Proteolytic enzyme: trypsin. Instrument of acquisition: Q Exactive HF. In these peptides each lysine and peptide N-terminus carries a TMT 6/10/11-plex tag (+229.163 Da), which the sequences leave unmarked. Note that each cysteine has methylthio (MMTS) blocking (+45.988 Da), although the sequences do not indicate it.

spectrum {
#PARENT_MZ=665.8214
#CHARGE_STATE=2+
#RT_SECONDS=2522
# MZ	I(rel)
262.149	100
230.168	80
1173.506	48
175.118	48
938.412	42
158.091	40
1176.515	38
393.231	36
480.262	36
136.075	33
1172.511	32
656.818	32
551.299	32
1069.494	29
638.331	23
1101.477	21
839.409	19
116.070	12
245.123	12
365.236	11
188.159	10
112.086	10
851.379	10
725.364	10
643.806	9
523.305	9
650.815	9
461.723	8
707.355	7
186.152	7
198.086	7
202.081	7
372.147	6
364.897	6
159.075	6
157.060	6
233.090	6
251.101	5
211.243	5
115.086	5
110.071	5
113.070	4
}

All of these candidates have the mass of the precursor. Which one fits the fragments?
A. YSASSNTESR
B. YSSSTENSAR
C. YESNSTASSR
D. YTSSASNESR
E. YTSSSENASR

Option A.

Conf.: 0.99
Identified fragments: 112.09 imm R-NH3, 136.08 imm Y, 158.09 y(1)-NH3+, 159.08 int SA, 175.12 y(1)+, 202.08 int SN, 230.17 intact tag, 245.12 y(2)-NH3+, 262.15 y(2)+, 365.24 a(1)+, 393.23 b(1)+, 480.26 b(2)+, 523.31 a(3)+, 551.30 b(3)+, 638.33 b(4)+, 656.82 parent-H2O++, 707.36 b(5)-H2O+, 725.36 b(5)+, 839.41 b(6)+, 851.38 y(8)+, 938.41 y(9)+, 1069.49 b(8)+